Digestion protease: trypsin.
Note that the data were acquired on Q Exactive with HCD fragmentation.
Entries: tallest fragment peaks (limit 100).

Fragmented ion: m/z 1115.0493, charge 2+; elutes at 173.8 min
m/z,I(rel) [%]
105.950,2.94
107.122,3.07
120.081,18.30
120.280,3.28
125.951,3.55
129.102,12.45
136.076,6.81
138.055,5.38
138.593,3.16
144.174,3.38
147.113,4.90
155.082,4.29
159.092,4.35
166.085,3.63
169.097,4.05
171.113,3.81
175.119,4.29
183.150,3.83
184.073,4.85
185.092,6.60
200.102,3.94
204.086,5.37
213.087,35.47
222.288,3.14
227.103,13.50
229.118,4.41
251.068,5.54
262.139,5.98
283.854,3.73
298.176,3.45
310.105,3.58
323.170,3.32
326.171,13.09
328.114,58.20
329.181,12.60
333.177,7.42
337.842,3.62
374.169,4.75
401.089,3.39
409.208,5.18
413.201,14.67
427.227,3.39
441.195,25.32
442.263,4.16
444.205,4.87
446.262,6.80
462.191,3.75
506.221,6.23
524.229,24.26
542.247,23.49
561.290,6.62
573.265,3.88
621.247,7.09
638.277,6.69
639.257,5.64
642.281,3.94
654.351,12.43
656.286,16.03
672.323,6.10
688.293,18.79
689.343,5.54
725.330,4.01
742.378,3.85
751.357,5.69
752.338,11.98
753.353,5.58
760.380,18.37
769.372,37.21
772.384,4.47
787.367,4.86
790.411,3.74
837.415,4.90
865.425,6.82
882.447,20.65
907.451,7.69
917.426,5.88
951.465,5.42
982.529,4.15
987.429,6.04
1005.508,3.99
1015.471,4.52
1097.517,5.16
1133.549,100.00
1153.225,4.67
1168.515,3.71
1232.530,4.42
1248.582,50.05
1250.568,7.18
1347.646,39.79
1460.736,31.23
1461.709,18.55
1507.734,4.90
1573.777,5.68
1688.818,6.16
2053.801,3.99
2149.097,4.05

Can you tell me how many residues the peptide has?
It contains 20 residues.

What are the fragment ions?
147.113,y1
262.139,y2
333.177,y3
446.262,y4
561.290,y5
689.343,y6
760.380,y7
907.451,y8
1133.549,y10
1248.582,y11
1347.646,y12
1460.736,y13
213.087,b2
328.114,b3
441.195,b4
542.247,b5
656.286,b6
769.372,b7
882.447,b8
129.102,y1-H2O
672.323,y6-NH3
742.378,y7-H2O
310.105,b3-H2O
524.229,b5-H2O
638.277,b6-H2O
639.257,b6-NH3
751.357,b7-H2O
752.338,b7-NH3
865.425,b8-NH3
185.092,a2
413.201,a4
200.102,internal AQ
227.103,internal PE
229.118,internal DL
326.171,internal PDL
329.181,internal LTN
374.169,internal PEF
442.263,internal LTNL
444.205,internal DLTN
573.265,internal PEFAQ
688.293,internal PEFAQD
120.081,imm F

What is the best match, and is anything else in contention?
DPDLTNLLVDPEFAQDLADK
Reliability: firm

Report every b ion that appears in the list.
b2, b3, b4, b5, b6, b7 and b8.

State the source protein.
6-phosphogluconate dehydrogenase, decarboxylating (D9Q98_001144, A0A9D4TZ99), residues 463 to 482.

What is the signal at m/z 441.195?
The signal at m/z 441.195 corresponds to b4, namely the first 4 residues (DPDL), charge 1+.